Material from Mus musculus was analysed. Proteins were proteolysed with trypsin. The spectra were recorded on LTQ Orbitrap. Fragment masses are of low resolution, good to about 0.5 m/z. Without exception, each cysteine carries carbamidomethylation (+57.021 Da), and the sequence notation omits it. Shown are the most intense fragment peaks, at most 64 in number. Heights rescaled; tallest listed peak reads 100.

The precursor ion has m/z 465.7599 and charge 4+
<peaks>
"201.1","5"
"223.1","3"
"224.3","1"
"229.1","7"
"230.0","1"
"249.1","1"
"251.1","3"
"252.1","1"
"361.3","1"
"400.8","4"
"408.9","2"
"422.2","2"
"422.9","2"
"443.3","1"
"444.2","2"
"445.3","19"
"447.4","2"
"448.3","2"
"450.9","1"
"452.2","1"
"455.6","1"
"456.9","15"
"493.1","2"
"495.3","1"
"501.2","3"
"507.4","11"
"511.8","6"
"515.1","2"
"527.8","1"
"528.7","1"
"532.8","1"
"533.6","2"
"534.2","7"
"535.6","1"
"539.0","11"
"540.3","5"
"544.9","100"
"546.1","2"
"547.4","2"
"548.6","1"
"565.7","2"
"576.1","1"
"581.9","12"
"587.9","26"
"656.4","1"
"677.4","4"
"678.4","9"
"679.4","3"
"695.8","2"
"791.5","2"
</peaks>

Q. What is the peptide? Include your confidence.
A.
1. VEIEANKSVNKTTGLTR (secure, 99%)

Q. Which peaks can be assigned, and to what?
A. {"539.0": "y10++", "507.4": "y14+++", "544.9": "y15+++", "587.9": "y16+++", "229.1": "b2", "581.9": "y16-H2O+++", "201.1": "a2"}

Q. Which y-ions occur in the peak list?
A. y10, y14, y15 and y16.